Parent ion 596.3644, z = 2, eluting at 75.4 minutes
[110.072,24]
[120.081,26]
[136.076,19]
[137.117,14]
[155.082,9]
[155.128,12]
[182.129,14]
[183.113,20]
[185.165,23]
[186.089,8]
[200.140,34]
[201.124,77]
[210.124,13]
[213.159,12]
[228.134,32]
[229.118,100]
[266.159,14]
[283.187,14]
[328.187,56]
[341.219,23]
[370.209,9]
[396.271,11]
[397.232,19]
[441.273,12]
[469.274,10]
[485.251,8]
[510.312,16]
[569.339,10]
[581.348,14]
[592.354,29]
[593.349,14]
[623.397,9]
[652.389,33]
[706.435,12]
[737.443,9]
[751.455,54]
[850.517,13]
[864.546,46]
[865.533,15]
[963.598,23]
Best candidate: DLVIVAANLQK[Label:13C(6)15N(2)]
Conf.: firm, 99%
Competing matches: none
Modifications: a heavy SILAC label on K11
Molecular formula: C47[13C]6H94N12[15N]2O16
Precursor error: +2.4 ppm
Explained intensity: 67%
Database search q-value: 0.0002
Source protein: Serine/threonine-protein kinase OSR1 (OXSR1, O95747)
Measured neutral mass: 1190.714 Da
Order not shown by the fragments: D1-L2
Peak assignments: 155.128 [y1], 283.187 [y2], 396.271 [y3], 510.312 [y4], 581.348 [y5], 652.389 [y6], 751.455 [y7], 864.546 [y8], 963.598 [y9], 229.118 [b2], 328.187 [b3], 441.273 [b4], 137.117 [y1-18], 266.159 [y2-17], 201.124 [a2], 185.165 [internal-LV-28], 186.089 [internal-AN], 200.140 [internal-NL-28], 213.159 [internal-LV], 228.134 [internal-NL], 370.209 [internal-AANL]

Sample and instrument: Source organism: Homo sapiens. Experimental condition: strain: SNU-1; material: cells; health: stomach cancer; fraction: fraction 7. Enzymatic digestion was performed using trypsin. Acquisition details: instrument Q Exactive, fragmentation HCD.